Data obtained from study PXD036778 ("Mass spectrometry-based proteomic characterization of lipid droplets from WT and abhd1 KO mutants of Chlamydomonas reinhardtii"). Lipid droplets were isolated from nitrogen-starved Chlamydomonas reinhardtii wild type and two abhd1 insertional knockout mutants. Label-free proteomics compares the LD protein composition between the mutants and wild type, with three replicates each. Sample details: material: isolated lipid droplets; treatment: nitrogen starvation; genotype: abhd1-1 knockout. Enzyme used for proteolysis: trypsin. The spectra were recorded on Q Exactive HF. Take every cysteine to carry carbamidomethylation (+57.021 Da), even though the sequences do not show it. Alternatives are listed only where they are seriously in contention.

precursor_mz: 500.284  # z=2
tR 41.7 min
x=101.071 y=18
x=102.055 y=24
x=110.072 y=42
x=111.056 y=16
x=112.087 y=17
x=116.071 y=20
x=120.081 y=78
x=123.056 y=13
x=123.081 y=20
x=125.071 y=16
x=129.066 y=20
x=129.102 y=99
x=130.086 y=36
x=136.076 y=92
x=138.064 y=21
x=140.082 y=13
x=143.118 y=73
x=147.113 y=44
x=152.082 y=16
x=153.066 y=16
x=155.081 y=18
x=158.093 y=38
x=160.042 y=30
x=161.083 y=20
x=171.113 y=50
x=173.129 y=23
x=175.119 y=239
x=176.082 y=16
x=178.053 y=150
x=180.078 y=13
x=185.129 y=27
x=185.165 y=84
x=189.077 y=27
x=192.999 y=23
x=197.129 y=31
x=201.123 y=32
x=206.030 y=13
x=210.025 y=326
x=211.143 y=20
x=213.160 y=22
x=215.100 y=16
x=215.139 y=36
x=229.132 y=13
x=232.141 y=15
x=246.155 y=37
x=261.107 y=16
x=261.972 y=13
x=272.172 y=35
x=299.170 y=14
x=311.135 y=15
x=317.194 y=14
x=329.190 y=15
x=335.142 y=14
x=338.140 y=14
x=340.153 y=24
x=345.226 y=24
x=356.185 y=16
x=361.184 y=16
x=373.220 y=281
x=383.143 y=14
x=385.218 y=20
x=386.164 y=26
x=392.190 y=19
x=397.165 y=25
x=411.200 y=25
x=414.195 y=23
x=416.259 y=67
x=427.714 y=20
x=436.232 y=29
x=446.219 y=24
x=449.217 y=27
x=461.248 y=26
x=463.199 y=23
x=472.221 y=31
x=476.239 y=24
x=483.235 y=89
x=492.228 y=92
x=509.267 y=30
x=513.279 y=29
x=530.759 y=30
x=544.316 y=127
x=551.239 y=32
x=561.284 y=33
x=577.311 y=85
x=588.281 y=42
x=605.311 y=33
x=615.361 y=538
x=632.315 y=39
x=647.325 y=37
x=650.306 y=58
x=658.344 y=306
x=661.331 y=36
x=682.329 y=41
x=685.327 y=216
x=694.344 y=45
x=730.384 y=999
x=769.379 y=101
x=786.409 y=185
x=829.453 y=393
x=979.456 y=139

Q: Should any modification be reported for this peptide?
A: No, nothing to report.

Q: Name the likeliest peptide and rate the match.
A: GLVDAQAVAR
Posterior probability: 99%

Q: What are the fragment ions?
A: y7 = 730.384 | y6 = 615.361 | y8 = 829.453 | y1 = 175.119 | y5 = 544.316 | a2 = 143.118 | y4 = 416.259 | b2 = 171.113 | y1-NH3 = 158.093 | y2 = 246.155 | internal-DAQA = 386.164 | y3 = 345.226 | internal-VDAQ = 414.195 | imm. Q = 101.071 | imm. R-NH3 = 112.087 | internal-QAV = 299.170 | y2-NH3 = 229.132

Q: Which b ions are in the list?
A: b2.